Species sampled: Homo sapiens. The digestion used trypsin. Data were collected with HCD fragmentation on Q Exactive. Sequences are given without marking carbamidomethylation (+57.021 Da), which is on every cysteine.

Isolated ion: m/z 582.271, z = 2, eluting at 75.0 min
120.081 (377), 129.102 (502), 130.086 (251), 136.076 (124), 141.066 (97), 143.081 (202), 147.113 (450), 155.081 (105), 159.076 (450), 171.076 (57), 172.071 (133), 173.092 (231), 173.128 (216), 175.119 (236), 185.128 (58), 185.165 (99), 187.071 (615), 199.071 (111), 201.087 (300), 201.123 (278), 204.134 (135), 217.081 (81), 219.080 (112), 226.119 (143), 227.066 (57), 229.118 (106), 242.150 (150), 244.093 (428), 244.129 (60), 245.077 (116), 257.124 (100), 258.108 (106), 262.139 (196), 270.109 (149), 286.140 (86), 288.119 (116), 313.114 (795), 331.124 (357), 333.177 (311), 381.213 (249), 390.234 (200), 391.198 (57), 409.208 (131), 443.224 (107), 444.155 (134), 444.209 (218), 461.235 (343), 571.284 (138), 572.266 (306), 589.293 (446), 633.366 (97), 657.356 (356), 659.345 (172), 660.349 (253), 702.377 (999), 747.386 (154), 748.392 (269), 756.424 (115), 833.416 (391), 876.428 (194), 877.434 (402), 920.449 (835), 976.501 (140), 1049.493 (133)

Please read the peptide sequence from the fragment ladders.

The precursor has m/z 582.271 and charge 2+, which gives a neutral mass of 1162.527 Da.

y-ion ladder, read starting at the C-terminus, from H2O plus a proton (19.018):
y1 147.113: +128.095 = K
y2 262.139: +115.026 = D
y3 333.177: +71.038 = A
y4 461.235: +128.058 = Q
y5 589.293: +128.058 = Q
y6 702.377: +113.084 = L/I
y7 833.416: +131.039 = M
y8 920.449: +87.033 = S
y9 1049.493: +129.044 = E
Step from the last y ion to MH+: 114.04 = maybe N, or G + G

Stepping through the b ions from the N-terminus, beginning from a proton (1.007):
b2 244.093: +243.086 = a gap, perhaps D + Q, or E + N, or G + W
b3 331.124: +87.031 = S

From these steps alone: [114.04 Da]ESMLQQADK. L = Leu or Ile.

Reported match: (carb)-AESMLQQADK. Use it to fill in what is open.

(carb)-A accounts for the 114.04 gap (calc. 114.043).
The peptide's calculated mass is 1162.529 Da.

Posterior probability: 90%
Peak assignments: 147.113 = y1; 262.139 = y2; 333.177 = y3; 461.235 = y4; 589.293 = y5; 702.377 = y6; 833.416 = y7; 920.449 = y8; 1049.493 = y9; 244.093 = b2; 331.124 = b3; 129.102 = y1-H2O; 130.086 = y1-NH3; 244.129 = y2-H2O; 443.224 = y4-H2O; 444.209 = y4-NH3; 571.284 = y5-H2O; 572.266 = y5-NH3; 313.114 = b3-H2O; 444.155 = b4-H2O; 159.076 = int(AD-CO); 187.071 = int(AD); 199.071 = int(ES-H2O); 217.081 = int(ES); 219.080 = int(SM); 242.150 = int(LQ); 257.124 = int(QQ)